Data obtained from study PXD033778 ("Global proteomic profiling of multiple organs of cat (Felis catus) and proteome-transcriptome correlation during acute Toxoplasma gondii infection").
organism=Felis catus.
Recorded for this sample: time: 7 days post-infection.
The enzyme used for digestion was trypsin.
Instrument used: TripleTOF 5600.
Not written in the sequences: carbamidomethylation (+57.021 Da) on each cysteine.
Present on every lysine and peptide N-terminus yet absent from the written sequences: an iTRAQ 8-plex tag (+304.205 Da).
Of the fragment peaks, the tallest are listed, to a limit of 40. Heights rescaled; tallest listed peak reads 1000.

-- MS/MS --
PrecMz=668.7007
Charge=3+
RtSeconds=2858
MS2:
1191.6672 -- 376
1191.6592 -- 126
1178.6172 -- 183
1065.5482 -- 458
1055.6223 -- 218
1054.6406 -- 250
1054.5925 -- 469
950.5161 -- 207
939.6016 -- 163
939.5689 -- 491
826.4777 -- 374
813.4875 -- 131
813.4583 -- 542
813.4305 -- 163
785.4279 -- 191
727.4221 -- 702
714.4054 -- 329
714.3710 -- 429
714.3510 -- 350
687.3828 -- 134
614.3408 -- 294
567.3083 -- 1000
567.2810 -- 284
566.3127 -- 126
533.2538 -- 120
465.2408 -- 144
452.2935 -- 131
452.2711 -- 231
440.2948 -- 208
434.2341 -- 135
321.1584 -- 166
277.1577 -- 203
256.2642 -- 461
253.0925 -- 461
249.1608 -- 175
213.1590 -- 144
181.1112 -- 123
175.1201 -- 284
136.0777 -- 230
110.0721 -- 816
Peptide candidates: {"FDFVHDLVLYLYR": "99%"}
Molecular formula: C91[13C]7H142N21[15N]O23 | Intensity explained: 66% | Backbone bonds with an ion: 9 of 12 | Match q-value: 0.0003 | Precursor neutral mass: 2003.080 Da | Order not fixed by the main ion series: F1-D2, Y10-Y12
Peaks accounted for:
  567.3083 b2
  110.0721 Imm-H
  727.4221 y5
  813.4583 b4
  939.5689 y7
  1054.5925 y8
  253.0925 internal-HD
  1065.5482 b6
  714.3710 b3
  826.4777 y6
  614.3408 y4
  175.1201 y1
  136.0777 Imm-Y
  950.5161 b5
  277.1577 internal-LY
  1178.6172 b7
  249.1608 internal-LY-CO
  321.1584 y2-NH3
  213.1590 internal-LV
  434.2341 y3-NH3
  1191.6592 y9